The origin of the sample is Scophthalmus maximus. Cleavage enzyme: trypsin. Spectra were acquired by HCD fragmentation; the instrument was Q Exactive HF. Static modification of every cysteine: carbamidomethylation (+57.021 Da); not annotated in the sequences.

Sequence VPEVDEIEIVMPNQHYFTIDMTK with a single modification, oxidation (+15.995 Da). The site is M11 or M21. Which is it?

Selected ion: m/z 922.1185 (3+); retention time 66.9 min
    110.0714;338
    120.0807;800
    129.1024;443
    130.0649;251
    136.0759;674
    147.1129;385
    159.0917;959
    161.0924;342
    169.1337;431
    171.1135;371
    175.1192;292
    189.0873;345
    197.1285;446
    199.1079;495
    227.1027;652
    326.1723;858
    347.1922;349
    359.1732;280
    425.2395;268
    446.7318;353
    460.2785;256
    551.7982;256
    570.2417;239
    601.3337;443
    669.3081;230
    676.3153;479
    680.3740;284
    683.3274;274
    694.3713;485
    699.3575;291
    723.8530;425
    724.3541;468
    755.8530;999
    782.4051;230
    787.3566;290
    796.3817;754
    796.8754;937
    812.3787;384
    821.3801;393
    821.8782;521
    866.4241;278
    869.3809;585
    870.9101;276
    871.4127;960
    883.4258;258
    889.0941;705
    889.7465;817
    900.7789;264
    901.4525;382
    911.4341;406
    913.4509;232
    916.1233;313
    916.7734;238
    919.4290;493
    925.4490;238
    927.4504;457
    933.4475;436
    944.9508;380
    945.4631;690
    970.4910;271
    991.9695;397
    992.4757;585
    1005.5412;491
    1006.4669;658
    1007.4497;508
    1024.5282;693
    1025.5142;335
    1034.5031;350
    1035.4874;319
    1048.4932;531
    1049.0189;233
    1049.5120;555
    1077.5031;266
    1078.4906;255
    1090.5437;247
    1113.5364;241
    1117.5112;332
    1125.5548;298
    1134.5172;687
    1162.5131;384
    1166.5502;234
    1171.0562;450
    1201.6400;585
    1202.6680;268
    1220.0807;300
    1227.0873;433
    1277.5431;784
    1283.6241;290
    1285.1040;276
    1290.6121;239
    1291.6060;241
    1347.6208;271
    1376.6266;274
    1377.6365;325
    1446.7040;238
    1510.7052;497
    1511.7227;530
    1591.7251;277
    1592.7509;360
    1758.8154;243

Ion(s) y12++ at 755.8530, y7 at 871.4127 and y12 at 1510.7052: match for M21, no match for M11. So it is M21: VPEVDEIEIVMPNQHYFTIDM[Oxidation]TK.

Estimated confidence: highly likely, 90%
Peak assignments:
imm H: 110.0714
imm F: 120.0807
y1-H2O: 129.1024
imm Y: 136.0759
y1: 147.1129
a2: 169.1337
b2: 197.1285
b3: 326.1723
b4: 425.2395
int PEVDE: 570.2417
b6: 669.3081
int PEVDEI: 683.3274
y12-CH4SO++: 723.8530
y6: 724.3541
y12++: 755.8530
int PNQHYF: 787.3566
y13-H2O++: 812.3787
y13++: 821.3801
y13++ M+1: 821.8782
y14++: 870.9101
y7: 871.4127
y22+++: 889.0941
precursor-CH4SO+++: 900.7789
b8: 911.4341
y15++: 927.4504
y8-CH4SO: 970.4910
y16++: 991.9695
y16++ M+1: 992.4757
b9: 1024.5282
y20++: 1220.0807
y12-CH4SO: 1446.7040
y12: 1510.7052